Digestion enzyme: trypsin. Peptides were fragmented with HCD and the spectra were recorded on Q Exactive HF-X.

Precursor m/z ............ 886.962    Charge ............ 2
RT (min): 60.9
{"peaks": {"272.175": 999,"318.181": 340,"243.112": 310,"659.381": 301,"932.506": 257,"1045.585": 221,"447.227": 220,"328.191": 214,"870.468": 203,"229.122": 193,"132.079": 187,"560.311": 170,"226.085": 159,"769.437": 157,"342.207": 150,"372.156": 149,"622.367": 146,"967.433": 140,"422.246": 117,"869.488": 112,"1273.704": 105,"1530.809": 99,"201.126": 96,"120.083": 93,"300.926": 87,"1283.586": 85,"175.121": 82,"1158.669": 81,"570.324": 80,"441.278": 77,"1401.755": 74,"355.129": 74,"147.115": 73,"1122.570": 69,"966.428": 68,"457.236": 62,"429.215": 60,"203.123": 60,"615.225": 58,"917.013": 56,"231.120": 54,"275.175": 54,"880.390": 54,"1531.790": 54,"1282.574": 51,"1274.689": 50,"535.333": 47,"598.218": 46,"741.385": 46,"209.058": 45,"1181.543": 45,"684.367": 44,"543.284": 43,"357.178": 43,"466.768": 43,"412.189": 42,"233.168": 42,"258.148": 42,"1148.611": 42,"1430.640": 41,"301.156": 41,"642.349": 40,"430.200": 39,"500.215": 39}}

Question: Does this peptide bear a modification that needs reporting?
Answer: Modifications to report: none.

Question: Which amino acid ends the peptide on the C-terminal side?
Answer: Lysine, i.e. K.

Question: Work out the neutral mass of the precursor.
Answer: It comes to 1771.909 Da, via (m/z − 1.00728) × 2.

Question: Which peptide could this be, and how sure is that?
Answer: NQEQDILYFSLFQK (99%)

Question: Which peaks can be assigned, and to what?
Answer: 147.115 y1, 275.175 y2, 422.246 y3, 535.333 y4, 622.367 y5, 769.437 y6, 932.506 y7, 1045.585 y8, 1158.669 y9, 1273.704 y10, 1401.755 y11, 1530.809 y12, 243.112 b2, 372.156 b3, 500.215 b4, 258.148 y2-NH3, 226.085 b2-NH3, 355.129 b3-NH3, 598.218 b5-NH3, 342.207 int(DIL), 120.083 immonium F

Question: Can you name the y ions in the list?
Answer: y1, y2, y3, y4, y5, y6, y7, y8, y9, y10, y11 and y12.

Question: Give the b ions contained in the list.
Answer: b2, b3 and b4.

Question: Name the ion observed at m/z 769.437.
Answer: The ion y6 accounts for m/z 769.437: the last 6 residues (FSLFQK), charge 1+.